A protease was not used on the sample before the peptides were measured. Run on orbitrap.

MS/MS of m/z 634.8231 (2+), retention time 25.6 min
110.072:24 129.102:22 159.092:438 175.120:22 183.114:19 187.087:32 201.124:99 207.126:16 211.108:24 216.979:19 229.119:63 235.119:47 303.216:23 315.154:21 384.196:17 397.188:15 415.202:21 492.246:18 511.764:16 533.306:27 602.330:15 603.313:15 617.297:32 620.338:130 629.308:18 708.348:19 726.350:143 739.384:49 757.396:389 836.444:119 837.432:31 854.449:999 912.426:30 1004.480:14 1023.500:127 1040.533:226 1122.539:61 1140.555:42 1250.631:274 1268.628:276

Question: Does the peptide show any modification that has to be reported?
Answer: Negative.

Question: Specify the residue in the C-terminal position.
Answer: Lysine, symbol K.

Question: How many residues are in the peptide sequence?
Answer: The peptide has 10 residues.

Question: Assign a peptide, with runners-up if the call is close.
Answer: {"EVWPHSTERK": "99%"}

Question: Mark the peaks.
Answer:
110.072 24 imm H
129.102 22 y1-H2O
159.092 438 imm W
175.120 22 unassigned
183.114 19 unassigned
187.087 32 unassigned
201.124 99 a2
207.126 16 int(PH-CO)
211.108 24 b2-H2O
216.979 19 unassigned
229.119 63 b2
235.119 47 int(PH)
303.216 23 y2
315.154 21 unassigned
384.196 17 unassigned
397.188 15 b3-H2O
415.202 21 b3
492.246 18 unassigned
511.764 16 y8-H2O++
533.306 27 y4
602.330 15 y5-H2O
603.313 15 y5-NH3
617.297 32 unassigned
620.338 130 y5
629.308 18 unassigned
708.348 19 int(PHSTER)
726.350 143 unassigned
739.384 49 y6-H2O
757.396 389 y6
836.444 119 y7-H2O
837.432 31 y7-NH3
854.449 999 y7
912.426 30 unassigned
1004.480 14 unassigned
1023.500 127 y8-NH3
1040.533 226 y8
1122.539 61 b9
1140.555 42 unassigned
1250.631 274 unassigned
1268.628 276 unassigned

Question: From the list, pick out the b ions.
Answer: b2, b3 and b9.

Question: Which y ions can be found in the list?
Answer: y2, y4, y5, y6, y7 and y8.